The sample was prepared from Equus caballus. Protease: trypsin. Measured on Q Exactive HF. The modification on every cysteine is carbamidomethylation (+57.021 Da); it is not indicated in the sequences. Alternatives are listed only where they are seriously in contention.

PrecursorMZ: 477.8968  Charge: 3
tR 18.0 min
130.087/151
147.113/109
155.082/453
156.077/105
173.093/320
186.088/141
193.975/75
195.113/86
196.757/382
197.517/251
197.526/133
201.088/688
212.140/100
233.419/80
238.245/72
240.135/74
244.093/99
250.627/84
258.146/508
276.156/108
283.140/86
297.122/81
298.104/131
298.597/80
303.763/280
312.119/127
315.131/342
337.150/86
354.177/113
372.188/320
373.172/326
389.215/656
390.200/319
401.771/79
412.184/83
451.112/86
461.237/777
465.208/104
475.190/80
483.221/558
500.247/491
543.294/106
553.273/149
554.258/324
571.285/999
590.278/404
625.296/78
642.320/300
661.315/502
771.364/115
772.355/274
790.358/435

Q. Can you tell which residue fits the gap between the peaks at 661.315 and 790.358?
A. Taking the difference yields 129.043, in agreement with glutamate (E), residue mass 129.043.

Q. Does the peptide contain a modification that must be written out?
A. No, none.

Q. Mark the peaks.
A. y1 +K (147.113) | y2 +E (276.156) | y3 +N (390.200) | y4 +A (461.237) | y5 +E (590.278) | y6 +A (661.315) | y7 +E (790.358) | b4 (372.188) | b5 +Q (500.247) | b5^2 (250.627) | b6 +A (571.285) | b7 +A (642.320) | b8 +E (771.364) | y1-NH3 (130.087) | y2-H2O (258.146) | y3-NH3 (373.172) | y7-H2O (772.355) | b3-H2O (283.140) | b4-H2O (354.177) | b5-NH3 (483.221) | b6-H2O (553.273) | b6-NH3 (554.258) | b7-NH3 (625.296) | int. AE-CO (173.093) | int. AN (186.088) | int. AE (201.088) | int. NE (244.093) | int. DAQ (315.131)

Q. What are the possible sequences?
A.
- KGDAQAAEAEANEK, 99%